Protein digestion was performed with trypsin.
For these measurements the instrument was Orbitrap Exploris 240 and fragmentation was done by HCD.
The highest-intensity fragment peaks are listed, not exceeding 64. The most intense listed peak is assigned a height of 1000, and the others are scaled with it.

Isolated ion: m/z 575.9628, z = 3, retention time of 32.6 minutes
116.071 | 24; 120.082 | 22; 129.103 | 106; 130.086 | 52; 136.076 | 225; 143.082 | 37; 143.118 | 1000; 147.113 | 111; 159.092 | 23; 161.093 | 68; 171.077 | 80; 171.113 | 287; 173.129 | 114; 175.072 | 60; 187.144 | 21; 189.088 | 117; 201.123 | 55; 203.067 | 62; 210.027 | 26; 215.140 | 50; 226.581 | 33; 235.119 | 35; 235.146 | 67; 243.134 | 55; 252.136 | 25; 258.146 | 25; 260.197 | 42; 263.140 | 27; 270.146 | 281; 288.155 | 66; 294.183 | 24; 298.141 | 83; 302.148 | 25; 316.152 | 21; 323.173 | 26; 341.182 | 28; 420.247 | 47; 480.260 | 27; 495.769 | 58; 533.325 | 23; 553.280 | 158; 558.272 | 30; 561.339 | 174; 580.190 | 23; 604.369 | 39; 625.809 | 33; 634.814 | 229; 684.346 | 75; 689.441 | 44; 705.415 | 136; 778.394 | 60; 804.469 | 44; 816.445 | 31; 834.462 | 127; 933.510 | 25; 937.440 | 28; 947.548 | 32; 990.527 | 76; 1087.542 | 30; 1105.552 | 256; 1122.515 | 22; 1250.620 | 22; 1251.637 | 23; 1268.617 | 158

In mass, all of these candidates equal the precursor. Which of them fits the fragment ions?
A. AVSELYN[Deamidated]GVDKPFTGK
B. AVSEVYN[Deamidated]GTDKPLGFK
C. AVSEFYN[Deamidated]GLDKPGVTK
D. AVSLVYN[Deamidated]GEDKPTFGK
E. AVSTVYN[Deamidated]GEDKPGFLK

E (AVSTVYN[Deamidated]GEDKPGFLK). b and y ions that find a matching peak: 4 for A, 8 for B, 4 for C, 4 for D and 16 for E.

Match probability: 0.99
Matched peaks:
120.082  Imm-F
129.103  y1-H2O+
130.086  y1-NH3+
136.076  Imm-Y
143.118  a2+
147.113  y1+
161.093  internal ST-CO
171.077  internal ST-H2O
171.113  b2+
173.129  internal TV-CO
189.088  internal ST
201.123  internal TV
235.146  internal VY-CO
258.146  b3+
260.197  y2+
263.140  internal VY
270.146  internal VST-H2O
288.155  internal VST
302.148  internal PGF
341.182  b4-H2O+
495.769  y9++
553.280  y10++
561.339  y5+
625.809  y11-H2O++
634.814  y11++
684.346  y12++
689.441  y6+
778.394  y14++
804.469  y7+
933.510  y8+
990.527  y9+
1087.542  y10-H2O+
1105.552  y10+
1250.620  y11-H2O+
1268.617  y11+